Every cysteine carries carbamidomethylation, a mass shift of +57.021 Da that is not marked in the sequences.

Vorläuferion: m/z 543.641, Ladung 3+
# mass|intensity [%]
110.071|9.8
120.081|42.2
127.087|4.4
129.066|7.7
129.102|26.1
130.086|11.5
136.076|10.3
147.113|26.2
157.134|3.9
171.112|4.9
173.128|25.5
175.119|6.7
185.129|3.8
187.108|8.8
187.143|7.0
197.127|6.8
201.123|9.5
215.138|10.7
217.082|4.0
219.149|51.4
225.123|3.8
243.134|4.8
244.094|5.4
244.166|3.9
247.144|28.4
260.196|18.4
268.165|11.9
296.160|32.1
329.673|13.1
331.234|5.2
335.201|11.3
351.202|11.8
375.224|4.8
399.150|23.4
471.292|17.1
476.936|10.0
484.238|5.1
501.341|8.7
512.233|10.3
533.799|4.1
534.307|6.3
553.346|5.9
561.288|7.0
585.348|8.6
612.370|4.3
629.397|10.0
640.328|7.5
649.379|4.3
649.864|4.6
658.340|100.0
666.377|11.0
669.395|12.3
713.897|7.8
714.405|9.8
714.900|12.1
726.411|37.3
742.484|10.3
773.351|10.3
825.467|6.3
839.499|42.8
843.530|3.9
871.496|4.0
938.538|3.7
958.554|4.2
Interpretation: SIPSLVDGFKPGQRK
P(correct): 90%
Chemical formula: C73H121N21O21 | Theoretical neutral mass: 1627.9046 Da | Intensity explained: 22% | Cleavages seen: 4 of 14 | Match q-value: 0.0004 | Neutral mass: 1627.901 Da | Residues the ladder does not order: S1-I2, S4-K10, P11-R14
Matched peaks:
  120.081 imm(F)
  129.102 y1-H2O
  130.086 y1-NH3
  147.113 y1
  173.128 a2
  201.123 b2
  476.936 y13+++
  585.348 y5
  666.377 y12++
  714.900 y13++

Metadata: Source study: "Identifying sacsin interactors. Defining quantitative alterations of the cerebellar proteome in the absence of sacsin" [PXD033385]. Organisms in this study: Homo sapiens and Mus musculus. The enzyme used for digestion was trypsin. Precursor fragmentation: HCD.